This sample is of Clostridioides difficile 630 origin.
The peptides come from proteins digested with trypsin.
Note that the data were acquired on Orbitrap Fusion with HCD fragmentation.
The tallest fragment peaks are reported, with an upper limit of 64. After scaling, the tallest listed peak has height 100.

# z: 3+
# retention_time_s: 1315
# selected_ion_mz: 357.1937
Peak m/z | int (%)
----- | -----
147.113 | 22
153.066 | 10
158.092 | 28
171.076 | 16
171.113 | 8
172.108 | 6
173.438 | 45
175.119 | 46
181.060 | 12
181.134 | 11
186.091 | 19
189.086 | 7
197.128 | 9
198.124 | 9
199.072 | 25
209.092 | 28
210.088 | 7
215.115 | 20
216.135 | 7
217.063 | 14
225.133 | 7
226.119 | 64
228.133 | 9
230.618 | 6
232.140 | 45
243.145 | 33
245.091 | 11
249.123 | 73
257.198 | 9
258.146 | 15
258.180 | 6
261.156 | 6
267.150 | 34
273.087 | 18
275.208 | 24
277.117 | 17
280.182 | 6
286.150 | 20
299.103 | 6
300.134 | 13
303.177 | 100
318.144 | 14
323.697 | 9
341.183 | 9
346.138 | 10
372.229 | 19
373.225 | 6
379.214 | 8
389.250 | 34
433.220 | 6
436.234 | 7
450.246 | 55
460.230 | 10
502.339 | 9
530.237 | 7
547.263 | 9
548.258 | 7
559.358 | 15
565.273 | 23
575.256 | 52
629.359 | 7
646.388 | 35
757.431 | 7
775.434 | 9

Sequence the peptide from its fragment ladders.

Neutral precursor mass: 1068.559 Da, from m/z 357.1937 at charge 3+.

With water plus a proton (19.018) as the starting point, the y ladder from the C-terminus reads:
y1 147.113: +128.095 = K
y2 275.208: +128.095 = K
y3 389.250: +114.042 = N
y4 502.339: +113.089 = L/I
y5 559.358: +57.019 = G
y6 646.388: +87.030 = S
y7 775.434: +129.046 = E
The last y ion falls 294.13 short of MH+, which corresponds to maybe F + F

Sequence with mass gaps: <294.13>ESGLNKK. Any L could be I.

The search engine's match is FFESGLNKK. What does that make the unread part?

FF weighs 294.137, for the gap of 294.13.
Whole peptide: calculated 1068.560 Da, measured 1068.559.

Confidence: 99%
Ions assigned: 147.113: y1, 216.135: y6^3, 257.198: y2-H2O, 258.180: y2-NH3, 267.150: a2, 275.208: y2, 280.182: y5^2, 323.697: y6^2, 379.214: y7-H2O^2, 389.250: y3, 502.339: y4, 559.358: y5, 629.359: y6-NH3, 646.388: y6, 775.434: y7